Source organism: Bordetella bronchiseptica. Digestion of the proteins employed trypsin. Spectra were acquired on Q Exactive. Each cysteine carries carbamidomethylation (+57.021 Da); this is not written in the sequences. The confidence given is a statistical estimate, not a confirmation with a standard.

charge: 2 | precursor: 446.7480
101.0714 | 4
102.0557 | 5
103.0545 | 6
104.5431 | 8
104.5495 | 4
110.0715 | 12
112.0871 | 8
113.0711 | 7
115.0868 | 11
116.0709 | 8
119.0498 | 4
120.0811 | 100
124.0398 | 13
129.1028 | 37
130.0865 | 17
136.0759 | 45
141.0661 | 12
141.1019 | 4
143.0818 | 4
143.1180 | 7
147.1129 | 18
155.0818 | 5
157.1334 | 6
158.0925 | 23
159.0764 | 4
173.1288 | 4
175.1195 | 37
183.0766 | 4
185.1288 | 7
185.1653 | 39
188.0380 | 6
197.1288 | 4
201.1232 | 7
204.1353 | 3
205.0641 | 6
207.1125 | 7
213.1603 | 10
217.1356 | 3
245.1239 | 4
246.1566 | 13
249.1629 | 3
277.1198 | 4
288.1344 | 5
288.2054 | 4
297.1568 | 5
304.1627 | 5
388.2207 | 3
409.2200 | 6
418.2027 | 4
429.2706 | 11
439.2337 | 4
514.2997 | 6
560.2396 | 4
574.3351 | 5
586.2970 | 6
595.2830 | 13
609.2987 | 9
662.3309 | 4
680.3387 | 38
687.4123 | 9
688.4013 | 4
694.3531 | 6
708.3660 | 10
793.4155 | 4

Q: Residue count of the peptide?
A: Residues: 8.

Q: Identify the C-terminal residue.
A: Arginine, i.e. R.

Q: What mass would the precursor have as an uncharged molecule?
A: 891.481 Da, i.e. (m/z − 1.00728) × 2.

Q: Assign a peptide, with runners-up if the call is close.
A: VIASFEAR
Confidence in the match: secure

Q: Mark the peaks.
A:
imm(E) 102.06
imm(R-NH3) 112.09
imm(F) 120.08
y1-NH3+ 158.09
y1+ 175.12
a2+ 185.17
b2+ 213.16
y2+ 246.16
y5+ 609.30
y6-H2O+ 662.33
y6+ 680.34
y7+ 793.42

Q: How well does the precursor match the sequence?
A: Referenced to the computed m/z of 446.7480, the error is 0.0 ppm.